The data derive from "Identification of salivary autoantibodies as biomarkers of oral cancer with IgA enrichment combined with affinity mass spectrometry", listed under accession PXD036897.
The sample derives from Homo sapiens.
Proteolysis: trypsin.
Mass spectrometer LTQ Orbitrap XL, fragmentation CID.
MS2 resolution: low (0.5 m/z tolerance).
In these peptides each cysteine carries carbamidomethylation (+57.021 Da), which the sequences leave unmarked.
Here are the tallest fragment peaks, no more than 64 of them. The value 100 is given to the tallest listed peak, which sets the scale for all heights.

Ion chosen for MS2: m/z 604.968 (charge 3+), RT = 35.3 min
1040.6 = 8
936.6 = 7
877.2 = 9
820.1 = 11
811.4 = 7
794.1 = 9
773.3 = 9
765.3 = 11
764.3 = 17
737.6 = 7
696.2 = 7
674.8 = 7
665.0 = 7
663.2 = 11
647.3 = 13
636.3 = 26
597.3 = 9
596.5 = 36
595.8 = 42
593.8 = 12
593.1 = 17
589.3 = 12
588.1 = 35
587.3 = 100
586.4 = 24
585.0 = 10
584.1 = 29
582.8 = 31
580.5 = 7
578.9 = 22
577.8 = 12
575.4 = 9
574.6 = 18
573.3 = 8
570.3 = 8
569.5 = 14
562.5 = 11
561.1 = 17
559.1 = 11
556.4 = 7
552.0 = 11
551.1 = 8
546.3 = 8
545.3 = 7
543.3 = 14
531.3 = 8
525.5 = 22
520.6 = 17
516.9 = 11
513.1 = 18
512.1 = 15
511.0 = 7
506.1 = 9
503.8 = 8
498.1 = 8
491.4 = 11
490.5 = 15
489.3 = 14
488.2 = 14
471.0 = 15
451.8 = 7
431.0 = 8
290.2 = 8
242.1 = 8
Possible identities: none found
Measured neutral mass: 1811.882 Da